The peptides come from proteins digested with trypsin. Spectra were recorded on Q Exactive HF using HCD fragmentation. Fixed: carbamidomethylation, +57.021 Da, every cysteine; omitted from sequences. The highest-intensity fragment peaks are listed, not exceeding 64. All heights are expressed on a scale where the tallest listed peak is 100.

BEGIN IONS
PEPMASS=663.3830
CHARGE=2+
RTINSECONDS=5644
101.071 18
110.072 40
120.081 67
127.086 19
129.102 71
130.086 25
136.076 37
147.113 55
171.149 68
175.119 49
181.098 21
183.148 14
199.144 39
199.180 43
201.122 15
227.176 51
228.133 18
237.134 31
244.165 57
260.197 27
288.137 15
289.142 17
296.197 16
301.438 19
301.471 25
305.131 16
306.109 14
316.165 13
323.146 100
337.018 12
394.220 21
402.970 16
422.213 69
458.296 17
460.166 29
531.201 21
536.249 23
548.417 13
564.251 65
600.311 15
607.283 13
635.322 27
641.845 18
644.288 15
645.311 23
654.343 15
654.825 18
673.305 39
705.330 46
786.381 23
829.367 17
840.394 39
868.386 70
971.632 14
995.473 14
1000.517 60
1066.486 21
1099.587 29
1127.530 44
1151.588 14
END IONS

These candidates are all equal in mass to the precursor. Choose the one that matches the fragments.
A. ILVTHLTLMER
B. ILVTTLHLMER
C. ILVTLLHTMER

It is C, ILVTLLHTMER.

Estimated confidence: near certain
Annotation: 110.072 imm H; 175.119 y1; 199.180 a2; 227.176 b2; 536.249 y4; 673.305 y5; 786.381 y6; 1000.517 y8; 1099.587 y9